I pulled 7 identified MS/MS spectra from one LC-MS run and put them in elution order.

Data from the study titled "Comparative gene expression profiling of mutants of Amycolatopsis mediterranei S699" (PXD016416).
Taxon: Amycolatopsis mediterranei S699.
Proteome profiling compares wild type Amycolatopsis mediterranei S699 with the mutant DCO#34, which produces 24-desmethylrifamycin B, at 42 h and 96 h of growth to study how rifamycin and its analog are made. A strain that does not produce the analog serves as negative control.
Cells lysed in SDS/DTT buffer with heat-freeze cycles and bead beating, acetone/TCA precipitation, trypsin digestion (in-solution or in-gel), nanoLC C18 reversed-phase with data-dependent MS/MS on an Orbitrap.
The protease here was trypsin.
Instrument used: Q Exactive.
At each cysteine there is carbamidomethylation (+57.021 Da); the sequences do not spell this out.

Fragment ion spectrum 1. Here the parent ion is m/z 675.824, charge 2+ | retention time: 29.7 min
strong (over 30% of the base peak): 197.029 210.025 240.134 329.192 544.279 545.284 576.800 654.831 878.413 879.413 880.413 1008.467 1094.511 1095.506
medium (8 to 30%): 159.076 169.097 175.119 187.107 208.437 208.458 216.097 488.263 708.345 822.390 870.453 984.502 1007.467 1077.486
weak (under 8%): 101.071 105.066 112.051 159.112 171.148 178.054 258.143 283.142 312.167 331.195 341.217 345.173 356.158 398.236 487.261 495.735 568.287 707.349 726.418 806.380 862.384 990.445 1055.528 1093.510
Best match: ASVSQGNYGGTPGR
Reliability: near certain
What each peak is: 175.119: y1+ | 329.192: y3+ | 487.261: y5+ | 544.279: y6+ | 707.349: y7+ | 878.413: y9+ | 1093.510: y11+ | 159.076: b2+ | 258.143: b3+ | 345.173: b4+ | 312.167: y3-NH3+ | 240.134: b3-H2O+ | 216.097: int. GGT | 101.071: Q immonium

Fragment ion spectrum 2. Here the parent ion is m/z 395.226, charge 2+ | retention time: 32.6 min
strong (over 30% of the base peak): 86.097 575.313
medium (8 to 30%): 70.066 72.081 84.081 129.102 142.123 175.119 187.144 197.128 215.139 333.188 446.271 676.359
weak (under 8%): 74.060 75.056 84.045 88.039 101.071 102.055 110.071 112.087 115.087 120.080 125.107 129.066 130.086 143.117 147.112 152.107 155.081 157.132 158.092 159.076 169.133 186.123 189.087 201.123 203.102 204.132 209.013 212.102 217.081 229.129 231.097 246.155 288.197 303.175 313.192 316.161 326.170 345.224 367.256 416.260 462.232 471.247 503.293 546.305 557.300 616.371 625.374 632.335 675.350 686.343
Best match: LTELSAR
Reliability: near certain
What each peak is: 175.119: y1+ | 246.155: y2+ | 333.188: y3+ | 446.271: y4+ | 575.313: y5+ | 676.359: y6+ | 215.139: b2+ | 158.092: y1-NH3+ | 229.129: y2-NH3+ | 316.161: y3-NH3+ | 557.300: y5-H2O+ | 197.128: b2-H2O+ | 326.170: b3-H2O+ | 187.144: a2+ | 159.076: int. SA | 201.123: int. LS | 203.102: int. TE-CO | 231.097: int. TE | 74.060: T immonium | 84.045: E-H2O immonium | 86.097: L/I immonium | 102.055: E immonium | 112.087: R-NH3 immonium

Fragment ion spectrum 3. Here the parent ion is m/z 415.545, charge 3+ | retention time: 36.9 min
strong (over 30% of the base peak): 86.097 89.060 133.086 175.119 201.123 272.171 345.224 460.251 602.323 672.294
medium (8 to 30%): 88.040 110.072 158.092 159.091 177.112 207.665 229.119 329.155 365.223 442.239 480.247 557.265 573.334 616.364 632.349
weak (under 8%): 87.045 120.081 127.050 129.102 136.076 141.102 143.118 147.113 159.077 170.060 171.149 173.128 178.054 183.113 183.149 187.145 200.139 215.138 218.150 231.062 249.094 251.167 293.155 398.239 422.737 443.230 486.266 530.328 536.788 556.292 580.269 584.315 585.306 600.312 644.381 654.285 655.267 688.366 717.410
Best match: RGDLDDLDGLR
Reliability: near certain
What each peak is: 175.119: y1+ | 345.224: y3+ | 460.251: y4+ | 573.334: y5+ | 688.366: y6+ | 329.155: b3+ | 442.239: b4+ | 557.265: b5+ | 672.294: b6+ | 158.092: y1-NH3+ | 654.285: b6-H2O+ | 655.267: b6-NH3+ | 201.123: int. DL-CO | 229.119: int. DL | 231.062: int. DD | 86.097: L/I immonium | 88.040: D immonium

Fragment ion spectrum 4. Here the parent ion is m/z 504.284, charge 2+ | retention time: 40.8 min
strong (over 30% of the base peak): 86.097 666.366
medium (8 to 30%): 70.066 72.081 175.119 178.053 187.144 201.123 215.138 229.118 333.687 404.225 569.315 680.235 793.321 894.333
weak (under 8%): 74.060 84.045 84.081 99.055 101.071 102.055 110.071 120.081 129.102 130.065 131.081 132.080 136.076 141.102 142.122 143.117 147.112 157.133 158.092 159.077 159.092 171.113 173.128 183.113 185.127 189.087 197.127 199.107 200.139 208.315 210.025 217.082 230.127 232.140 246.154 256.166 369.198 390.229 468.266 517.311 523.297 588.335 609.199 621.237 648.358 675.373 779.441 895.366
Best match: IDLPTVHGR
Reliability: near certain
What each peak is: 175.119: y1+ | 232.140: y2+ | 369.198: y3+ | 468.266: y4+ | 569.315: y5+ | 666.366: y6+ | 333.687: y6++ | 390.229: y7++ | 229.118: b2+ | 158.092: y1-NH3+ | 648.358: y6-H2O+ | 201.123: a2+ | 171.113: int. PT-CO | 199.107: int. PT | 70.066: P immonium | 72.081: V immonium | 74.060: T immonium | 86.097: L/I immonium | 110.071: H immonium

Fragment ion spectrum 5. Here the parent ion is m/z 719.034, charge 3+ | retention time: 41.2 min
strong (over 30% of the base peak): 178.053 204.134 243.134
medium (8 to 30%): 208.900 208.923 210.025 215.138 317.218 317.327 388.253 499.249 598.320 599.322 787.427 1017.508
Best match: IEAGQVIADGPSTENGEVALGK
Reliability: very likely
What each peak is: 204.134: y2+ | 317.218: y3+ | 388.253: y4+ | 787.427: y8+ | 1017.508: y10+ | 243.134: b2+ | 499.249: b5+ | 598.320: b6+ | 215.138: a2+

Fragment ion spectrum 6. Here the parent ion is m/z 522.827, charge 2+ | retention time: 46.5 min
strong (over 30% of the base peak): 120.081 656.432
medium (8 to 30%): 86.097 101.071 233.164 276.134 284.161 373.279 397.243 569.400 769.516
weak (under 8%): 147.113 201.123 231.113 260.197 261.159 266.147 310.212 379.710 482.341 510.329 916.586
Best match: GAFISPVLLK
Reliability: near certain
What each peak is: 147.113: y1+ | 260.197: y2+ | 373.279: y3+ | 569.400: y5+ | 656.432: y6+ | 769.516: y7+ | 916.586: y8+ | 276.134: b3+ | 101.071: a2+ | 201.123: int. IS | 233.164: int. FI-CO | 261.159: int. FI | 266.147: int. SPV-H2O | 284.161: int. SPV | 310.212: int. PVL | 397.243: int. ISPV | 86.097: L/I immonium | 120.081: F immonium

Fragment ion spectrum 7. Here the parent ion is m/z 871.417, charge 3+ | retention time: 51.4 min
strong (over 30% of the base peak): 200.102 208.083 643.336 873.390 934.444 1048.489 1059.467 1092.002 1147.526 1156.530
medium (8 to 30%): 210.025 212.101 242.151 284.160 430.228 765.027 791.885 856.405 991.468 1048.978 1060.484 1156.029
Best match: TSLQSNNGVESVVFENRDQAFDR
Reliability: very likely
What each peak is: 791.885: y13++ | 856.405: y14++ | 934.444: y16++ | 991.468: y17++ | 1048.489: y18++ | 1092.002: y19++ | 1156.029: y20++ | 430.228: b4+ | 1147.526: y20-NH3++ | 284.160: b3-H2O+ | 200.102: int. QA | 242.151: int. LQ | 1156.530: y20++ isotope